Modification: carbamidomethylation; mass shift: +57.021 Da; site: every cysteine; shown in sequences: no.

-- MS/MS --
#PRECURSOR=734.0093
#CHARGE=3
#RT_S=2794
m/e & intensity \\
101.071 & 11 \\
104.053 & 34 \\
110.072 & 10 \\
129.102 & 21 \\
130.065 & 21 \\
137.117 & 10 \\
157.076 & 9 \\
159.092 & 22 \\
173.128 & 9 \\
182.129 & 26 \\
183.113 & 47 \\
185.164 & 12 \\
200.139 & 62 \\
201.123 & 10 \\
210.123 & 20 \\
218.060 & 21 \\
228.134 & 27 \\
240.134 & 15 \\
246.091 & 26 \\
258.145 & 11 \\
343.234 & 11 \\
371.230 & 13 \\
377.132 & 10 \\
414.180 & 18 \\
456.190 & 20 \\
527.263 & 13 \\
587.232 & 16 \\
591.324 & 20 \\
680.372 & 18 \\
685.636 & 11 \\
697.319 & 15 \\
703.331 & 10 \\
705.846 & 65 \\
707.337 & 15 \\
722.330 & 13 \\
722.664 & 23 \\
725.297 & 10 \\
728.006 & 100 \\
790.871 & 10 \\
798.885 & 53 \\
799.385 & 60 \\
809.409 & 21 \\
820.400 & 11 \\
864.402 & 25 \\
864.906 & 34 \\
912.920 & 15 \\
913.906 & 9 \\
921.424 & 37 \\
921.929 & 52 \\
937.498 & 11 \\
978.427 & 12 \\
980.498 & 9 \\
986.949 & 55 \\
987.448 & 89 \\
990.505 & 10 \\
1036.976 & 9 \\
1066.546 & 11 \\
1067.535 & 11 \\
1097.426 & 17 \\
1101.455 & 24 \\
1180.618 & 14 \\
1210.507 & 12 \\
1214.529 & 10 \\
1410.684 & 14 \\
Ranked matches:
1. QVMNMWSEQEKETFREK (0.99)
Molecular formula: C94H146N26O31S2; Monoisotopic mass: 2199.0089 Da; Error: -1.3 ppm; Protein's organism: Homo sapiens; Neutral mass: 2199.006 Da
Fragment ions: 728.006 -> p-H2O+++ | 987.448 -> y15++ isotope | 705.846 -> y11++ | 200.139 -> a2+ | 799.385 -> y12++ isotope | 986.949 -> y15++ | 798.885 -> y12++ | 921.929 -> y14++ isotope | 921.424 -> y14++ | 104.053 -> Imm-M | 864.906 -> y13++ isotope | 228.134 -> b2+ | 246.091 -> int MN | 864.402 -> y13++ | 159.092 -> Imm-W | 809.409 -> y6+ | 129.102 -> y1-H2O+ | 456.190 -> b4-NH3+ | 210.123 -> b2-H2O+ | 680.372 -> y5+ | 587.232 -> b5-NH3+ | 912.920 -> y14-NH3++ | 1410.684 -> y11+ | 978.427 -> y15-NH3++ | 258.145 -> y2-H2O+ | 101.071 -> a1+ | 937.498 -> y7+ | 1066.546 -> y8+ | 377.132 -> int MNM

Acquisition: Sample origin: Homo sapiens. Digested with trypsin. Fragmentation method: HCD.